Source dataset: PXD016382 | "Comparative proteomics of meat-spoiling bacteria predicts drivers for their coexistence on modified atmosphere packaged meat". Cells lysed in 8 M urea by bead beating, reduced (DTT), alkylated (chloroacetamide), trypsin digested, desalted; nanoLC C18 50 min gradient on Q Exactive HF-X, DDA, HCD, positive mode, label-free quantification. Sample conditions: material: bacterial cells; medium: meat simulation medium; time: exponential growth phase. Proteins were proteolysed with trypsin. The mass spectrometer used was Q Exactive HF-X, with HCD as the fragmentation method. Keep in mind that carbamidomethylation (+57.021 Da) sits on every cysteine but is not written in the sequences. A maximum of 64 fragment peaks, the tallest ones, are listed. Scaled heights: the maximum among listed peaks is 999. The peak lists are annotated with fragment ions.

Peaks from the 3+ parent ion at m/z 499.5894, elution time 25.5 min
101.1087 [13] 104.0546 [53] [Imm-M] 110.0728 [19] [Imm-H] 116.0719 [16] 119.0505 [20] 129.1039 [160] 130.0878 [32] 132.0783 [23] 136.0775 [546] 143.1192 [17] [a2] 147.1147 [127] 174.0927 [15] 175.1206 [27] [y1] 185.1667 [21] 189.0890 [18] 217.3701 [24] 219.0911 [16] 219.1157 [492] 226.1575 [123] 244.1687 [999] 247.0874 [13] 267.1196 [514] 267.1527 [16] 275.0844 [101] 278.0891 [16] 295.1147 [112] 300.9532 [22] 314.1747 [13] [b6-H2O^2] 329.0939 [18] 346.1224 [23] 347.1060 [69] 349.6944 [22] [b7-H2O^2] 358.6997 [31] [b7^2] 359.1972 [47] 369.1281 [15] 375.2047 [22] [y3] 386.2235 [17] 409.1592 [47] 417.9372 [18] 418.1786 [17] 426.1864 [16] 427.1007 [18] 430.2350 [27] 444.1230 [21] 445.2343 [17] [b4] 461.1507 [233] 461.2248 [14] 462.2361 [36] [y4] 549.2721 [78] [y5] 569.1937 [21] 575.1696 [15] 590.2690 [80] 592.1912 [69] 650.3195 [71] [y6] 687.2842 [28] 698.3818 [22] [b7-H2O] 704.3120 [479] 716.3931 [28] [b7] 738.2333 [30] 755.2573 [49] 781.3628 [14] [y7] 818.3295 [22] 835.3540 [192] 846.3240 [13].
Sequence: GIHHVTAMTSSAER [90%]
Elemental formula: C61H101N21O21S
Calculated monoisotopic mass: 1495.7202 Da
Bonds covered: 7 of 13
From protein: Ring-cleaving dioxygenase (RAK27_01430, A0AAW9JY90)
Likely also present: YMNCADPK/2 at m/z 499.72, with 147.1147 is y1, 244.1687 is y2, 295.1147 is b2, 359.1972 is y3, 409.1592 is b3, 430.2350 is y4, 569.1937 is b4, 590.2690 is y5, 704.3120 is y6, 755.2573 is b6, 835.3540 is y7